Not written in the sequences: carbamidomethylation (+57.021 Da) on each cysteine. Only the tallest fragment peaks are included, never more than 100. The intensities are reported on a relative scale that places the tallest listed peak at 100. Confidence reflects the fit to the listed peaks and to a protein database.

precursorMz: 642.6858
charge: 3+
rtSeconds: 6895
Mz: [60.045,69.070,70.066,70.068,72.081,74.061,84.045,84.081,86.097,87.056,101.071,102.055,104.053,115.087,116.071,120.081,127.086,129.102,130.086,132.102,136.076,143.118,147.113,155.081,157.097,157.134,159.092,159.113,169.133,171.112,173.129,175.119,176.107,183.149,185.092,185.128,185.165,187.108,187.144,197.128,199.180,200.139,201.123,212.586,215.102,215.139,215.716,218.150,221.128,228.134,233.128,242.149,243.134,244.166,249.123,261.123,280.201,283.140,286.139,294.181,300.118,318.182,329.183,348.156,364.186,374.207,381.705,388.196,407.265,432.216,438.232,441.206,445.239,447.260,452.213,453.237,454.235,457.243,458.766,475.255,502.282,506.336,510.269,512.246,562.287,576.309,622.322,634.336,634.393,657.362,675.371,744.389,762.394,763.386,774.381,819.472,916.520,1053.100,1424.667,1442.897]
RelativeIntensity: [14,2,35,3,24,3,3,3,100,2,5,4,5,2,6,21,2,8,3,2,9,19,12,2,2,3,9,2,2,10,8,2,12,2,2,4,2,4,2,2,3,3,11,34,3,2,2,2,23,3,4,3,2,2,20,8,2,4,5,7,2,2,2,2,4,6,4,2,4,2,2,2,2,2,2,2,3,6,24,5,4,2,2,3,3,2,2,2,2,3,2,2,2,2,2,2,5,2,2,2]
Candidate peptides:
#1 FTPYLTSLSPGQQVLFK [high, 99%]
Modifications: none
Chemical formula: C92H140N20O25
Calculated monoisotopic mass: 1925.0299 Da
Matched intensity: 66%
Bonds covered: 10 of 16
Protein's organism: Cryptococcus neoformans
Precursor neutral mass: 1925.036 Da
Order taken from the database: F1-T2, P3-L5, T6-L8, G11-Q12
Peaks accounted for: {"147.113": "y1 +K", "74.061": "y1++", "294.181": "y2 +F", "407.265": "y3 +L", "506.336": "y4 +V", "634.393": "y5 +Q", "819.472": "y7 +GQ", "916.520": "y8 +P", "458.766": "y8++", "502.282": "y9++ +S", "249.123": "b2 +FT", "622.322": "b5 +PYL", "129.102": "y1-H2O", "130.086": "y1-NH3", "221.128": "a2", "318.182": "a3", "127.086": "PG-CO internal", "155.081": "PG internal", "157.097": "SP-CO internal", "173.129": "SL-CO internal", "185.092": "SP internal", "187.144": "LT-CO internal", "197.128": "LT-H2O internal", "200.139": "QV-CO internal", "201.123": "SL internal", "215.139": "LT internal", "228.134": "QV internal", "233.128": "PY-CO internal", "261.123": "PY internal", "283.140": "PGQ internal", "374.207": "PYL internal", "475.255": "TPYL internal", "510.269": "PGQQV internal", "562.287": "PYLTS internal", "675.371": "PYLTSL internal", "60.045": "immonium S", "70.066": "immonium P", "72.081": "immonium V", "84.045": "immonium Q-NH3", "84.081": "immonium K-NH3", "86.097": "immonium L/I", "101.071": "immonium Q", "120.081": "immonium F", "136.076": "immonium Y"}

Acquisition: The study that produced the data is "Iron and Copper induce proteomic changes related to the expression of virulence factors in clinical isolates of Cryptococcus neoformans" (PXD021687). Taxon: Cryptococcus neoformans VNI. The sample: strain: clinical isolate 2807 (VNI); material: cytoplasmic protein extract of yeast cells; medium: minimal medium. Protease used: trypsin. Spectra were acquired on Q Exactive HF.